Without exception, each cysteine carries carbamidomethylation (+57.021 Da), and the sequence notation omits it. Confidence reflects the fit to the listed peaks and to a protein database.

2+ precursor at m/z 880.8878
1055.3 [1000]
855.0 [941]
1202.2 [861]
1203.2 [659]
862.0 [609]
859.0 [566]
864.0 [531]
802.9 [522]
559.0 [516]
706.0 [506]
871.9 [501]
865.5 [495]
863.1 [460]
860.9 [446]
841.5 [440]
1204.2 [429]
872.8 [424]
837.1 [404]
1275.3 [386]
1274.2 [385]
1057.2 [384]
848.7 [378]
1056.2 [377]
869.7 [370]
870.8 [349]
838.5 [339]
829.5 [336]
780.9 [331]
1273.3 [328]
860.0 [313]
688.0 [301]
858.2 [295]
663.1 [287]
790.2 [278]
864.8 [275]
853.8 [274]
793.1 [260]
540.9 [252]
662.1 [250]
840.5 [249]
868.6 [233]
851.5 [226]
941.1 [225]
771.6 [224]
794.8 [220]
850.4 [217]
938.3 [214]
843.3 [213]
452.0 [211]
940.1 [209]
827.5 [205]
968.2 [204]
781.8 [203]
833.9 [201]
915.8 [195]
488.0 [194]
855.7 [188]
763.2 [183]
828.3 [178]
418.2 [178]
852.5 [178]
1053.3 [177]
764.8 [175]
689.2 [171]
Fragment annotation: 418.2 [y4+], 662.1 [y6+], 793.1 [y7+], 940.1 [y8+], 1055.3 [y9+], 1202.2 [y10+], 1273.3 [y11+], 780.9 [y14++], 488.0 [b5+], 559.0 [b6+], 706.0 [b7+], 968.2 [b9+], 540.9 [b6-H2O+], 688.0 [b7-H2O+], 871.9 [precursor-H2O++], 689.2 [b7-H2O+ M+1], 1056.2 [y9+ M+1], 1203.2 [y10+ M+1]
Putative IDs: {"AETDAAFDFMEDALSK": "very strong, 99%"}
Elemental formula: C76H113N17O29S; Explained intensity: 32%; Backbone bonds with an ion: 8 of 15; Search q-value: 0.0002; Order taken from the database: A1-E2, T3-A5, E11-D12, A13-K16

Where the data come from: Digestion: trypsin. Tandem mass spectra were obtained by CID. Low-resolution MS/MS; allow 0.5 m/z on fragment masses.